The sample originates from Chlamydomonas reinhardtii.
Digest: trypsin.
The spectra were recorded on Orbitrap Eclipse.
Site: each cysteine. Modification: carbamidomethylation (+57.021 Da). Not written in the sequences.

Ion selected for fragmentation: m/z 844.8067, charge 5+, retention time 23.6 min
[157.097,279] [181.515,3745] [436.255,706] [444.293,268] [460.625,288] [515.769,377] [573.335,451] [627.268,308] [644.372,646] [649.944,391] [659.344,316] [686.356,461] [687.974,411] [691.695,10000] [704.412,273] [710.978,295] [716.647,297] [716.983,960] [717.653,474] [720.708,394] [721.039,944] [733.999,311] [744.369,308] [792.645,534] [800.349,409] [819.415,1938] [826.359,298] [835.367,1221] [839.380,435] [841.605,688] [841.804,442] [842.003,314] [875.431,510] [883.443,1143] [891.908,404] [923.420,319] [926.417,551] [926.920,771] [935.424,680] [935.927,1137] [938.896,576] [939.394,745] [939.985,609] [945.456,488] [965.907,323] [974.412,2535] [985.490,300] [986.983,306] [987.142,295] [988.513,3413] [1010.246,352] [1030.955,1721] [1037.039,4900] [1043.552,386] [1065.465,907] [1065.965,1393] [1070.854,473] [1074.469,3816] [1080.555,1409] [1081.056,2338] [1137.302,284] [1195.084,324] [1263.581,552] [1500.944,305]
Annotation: 444.29 (y4), 573.34 (y5 +E), 644.37 (y6 +A), 1043.55 (y10), 819.42 (y15++), 883.44 (y16++ +Q), 939.99 (y17++ +I), 988.51 (y18++ +P), 659.34 (y18+++), 1037.04 (y19++ +P), 691.70 (y19+++), 1080.56 (y20++ +S), 720.71 (y20+++), 1263.58 (b11), 938.90 (b17++), 974.41 (b18++ +A), 649.94 (b18+++), 1030.96 (b19++ +L), 1074.47 (b20++ +S), 716.65 (b20+++), 965.91 (b18-NH3++), 1065.47 (b20-H2O++), 1065.97 (b20-NH3++), 436.26 (PPIQ internal), 721.04 (y20+++ iso1), 939.39 (b17++ iso1), 1081.06 (y20++ iso1)
Candidate peptides:
1. YDPATGKVYHMPGDNDDALSPPIQPERPDGNLDAEVVAR - 0.90
Modifications: none; Chemical formula: C182H279N51O63S; Theoretical neutral mass: 4218.9917 Da; Error: +1.3 ppm; Intensity explained: 68%; Source protein: adenylate kinase (CHLRE_12g519950v5, A0A2K3D425); Protein's organism: Chlamydomonas reinhardtii; Precursor neutral mass: 4218.997 Da; Residues whose order the peaks leave open: Y1-M11, P12-D17, P25-D29, G30-D33, V36-R39